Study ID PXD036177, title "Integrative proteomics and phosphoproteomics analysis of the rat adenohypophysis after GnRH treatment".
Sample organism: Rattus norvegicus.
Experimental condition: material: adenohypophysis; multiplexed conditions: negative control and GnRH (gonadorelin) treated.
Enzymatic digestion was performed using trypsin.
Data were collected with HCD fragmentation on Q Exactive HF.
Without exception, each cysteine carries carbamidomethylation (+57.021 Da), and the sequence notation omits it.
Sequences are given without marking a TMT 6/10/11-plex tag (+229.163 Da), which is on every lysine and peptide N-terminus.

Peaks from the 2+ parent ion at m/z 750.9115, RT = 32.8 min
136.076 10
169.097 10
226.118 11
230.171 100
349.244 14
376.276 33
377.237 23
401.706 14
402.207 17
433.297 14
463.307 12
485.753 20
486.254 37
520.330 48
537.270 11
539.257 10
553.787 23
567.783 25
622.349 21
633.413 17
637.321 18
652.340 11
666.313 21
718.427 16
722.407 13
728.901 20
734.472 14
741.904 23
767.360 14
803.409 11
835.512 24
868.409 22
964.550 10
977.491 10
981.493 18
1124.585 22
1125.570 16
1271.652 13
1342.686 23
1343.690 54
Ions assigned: cleaved tag = 230.171 | a1 = 349.244 | y1 = 376.276 | b1 = 377.237 | y2 = 463.307 | y3 = 520.330 | b2 = 537.270 | y8-H2O++ = 553.787 | y4 = 633.413 | b3 = 666.313 | prec-H2O++ = 741.904 | b4 = 767.360 | y6 = 835.512 | b5 = 868.409 | y7 = 964.550 | b6 = 981.493 | y8 = 1124.585
First choice: FCETTIGSK
Certainty: 99%
Formula: C60[13C]8H111N13[15N]2O20S | Monoisotopic mass: 1499.8060 Da | Precursor error: +1.7 ppm | Share of listed intensity explained: 52% | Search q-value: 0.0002 | Neutral mass: 1499.808 Da | Order not fixed by the main ion series: none